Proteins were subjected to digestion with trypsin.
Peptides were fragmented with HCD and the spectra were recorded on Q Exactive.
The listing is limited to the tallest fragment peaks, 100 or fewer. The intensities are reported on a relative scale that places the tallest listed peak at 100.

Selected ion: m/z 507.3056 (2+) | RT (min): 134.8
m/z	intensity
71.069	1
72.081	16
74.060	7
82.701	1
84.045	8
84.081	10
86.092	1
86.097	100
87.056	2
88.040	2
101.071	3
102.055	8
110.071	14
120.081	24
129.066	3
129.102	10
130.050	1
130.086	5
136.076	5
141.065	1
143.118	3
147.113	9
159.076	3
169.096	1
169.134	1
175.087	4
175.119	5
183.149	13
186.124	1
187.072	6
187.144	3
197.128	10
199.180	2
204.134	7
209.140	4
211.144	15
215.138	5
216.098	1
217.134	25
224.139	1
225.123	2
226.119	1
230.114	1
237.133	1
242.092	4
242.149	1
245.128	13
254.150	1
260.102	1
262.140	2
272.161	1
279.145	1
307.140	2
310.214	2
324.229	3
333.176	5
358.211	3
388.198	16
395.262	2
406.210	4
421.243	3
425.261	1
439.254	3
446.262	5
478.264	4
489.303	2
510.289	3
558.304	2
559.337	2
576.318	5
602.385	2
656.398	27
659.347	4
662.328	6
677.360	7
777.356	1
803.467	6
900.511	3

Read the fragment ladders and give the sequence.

In neutral form, the 2+ precursor at m/z 507.3056 has a mass of 1012.597 Da.

y ladder (C-terminus first), start = water + proton (19.018):
y1 147.113: +128.095 = K
y2 262.140: +115.027 = D
y3 333.176: +71.036 = A
y4 446.262: +113.086 = L/I
y5 559.337: +113.075 = L/I
y6 656.398: +97.061 = P
y7 803.467: +147.069 = F
y8 900.511: +97.044 = P
Last y -> MH+ (whole peptide): 113.09 = L/I

In the b series, reading runs from the N-terminus and begins at a proton (1.007):
b2 211.144: +210.137 = a mass that would fit L/I + P
b3 358.211: +147.067 = F

So the match is LPFPIIADK, and its mass works out to 1012.596 Da. The ladders do not distinguish L from I.

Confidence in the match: 99%
Fragment ions:
84.08	imm. K-NH3
86.10	imm. L/I
88.04	imm. D
120.08	imm. F
129.10	y1-H2O
130.09	y1-NH3
147.11	y1
159.08	internal AD-CO
183.15	a2
187.07	internal AD
211.14	b2
217.13	internal PF-CO
245.13	internal PF
262.14	y2
324.23	internal PII
333.18	y3
358.21	b3
395.26	internal PIIA
446.26	y4
510.29	internal PIIAD
559.34	y5
656.40	y6
803.47	y7
900.51	y8